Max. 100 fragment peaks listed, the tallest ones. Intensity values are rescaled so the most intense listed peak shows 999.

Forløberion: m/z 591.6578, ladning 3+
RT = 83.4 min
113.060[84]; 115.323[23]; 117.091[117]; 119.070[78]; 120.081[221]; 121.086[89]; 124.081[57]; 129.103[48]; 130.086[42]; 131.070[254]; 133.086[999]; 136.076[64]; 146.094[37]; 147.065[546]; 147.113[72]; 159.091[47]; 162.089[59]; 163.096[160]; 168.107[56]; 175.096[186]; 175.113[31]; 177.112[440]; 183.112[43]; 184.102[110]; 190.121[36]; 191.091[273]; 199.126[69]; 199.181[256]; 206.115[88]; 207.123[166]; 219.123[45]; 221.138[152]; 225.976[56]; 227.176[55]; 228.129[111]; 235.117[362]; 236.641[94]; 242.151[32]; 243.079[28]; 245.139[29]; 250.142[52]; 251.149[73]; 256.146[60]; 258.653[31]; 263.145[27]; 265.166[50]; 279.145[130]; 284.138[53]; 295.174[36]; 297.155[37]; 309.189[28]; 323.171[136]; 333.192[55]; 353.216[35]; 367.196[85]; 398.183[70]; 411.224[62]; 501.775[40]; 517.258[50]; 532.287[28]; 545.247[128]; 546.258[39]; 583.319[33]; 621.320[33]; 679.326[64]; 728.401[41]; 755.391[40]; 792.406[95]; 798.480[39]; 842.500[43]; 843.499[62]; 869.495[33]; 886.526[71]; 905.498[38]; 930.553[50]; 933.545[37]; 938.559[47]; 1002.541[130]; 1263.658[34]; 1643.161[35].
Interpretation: IIPWNFPLLM(ox)QAWK (90%)
PTMs: oxidation on M10
Elemental formula: C88H129N19O18S
Theoretical neutral mass: 1771.9484 Da
Mass error: +1.8 ppm
Explained intensity: 15%
Bond coverage: 9 of 13
Measured neutral mass: 1771.952 Da
What each peak is: 147.113 -> y1, 333.192 -> y2, 532.287 -> y4, 679.326 -> y5, 792.406 -> y6, 905.498 -> y7, 1002.541 -> y8, 501.775 -> y8^2, 1263.658 -> y10, 227.176 -> b2, 129.103 -> y1-H2O, 130.086 -> y1-NH3, 199.181 -> a2, 120.081 -> Imm-F, 159.091 -> Imm-W

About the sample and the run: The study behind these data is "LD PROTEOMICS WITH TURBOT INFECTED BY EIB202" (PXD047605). This one is from Scophthalmus maximus. Recorded for this sample: material: liver lipid droplets; time: 48 hours post-injection; treatment: PBS injection (control). Proteins were digested with trypsin. Spectra were acquired by HCD fragmentation; the instrument was Q Exactive HF.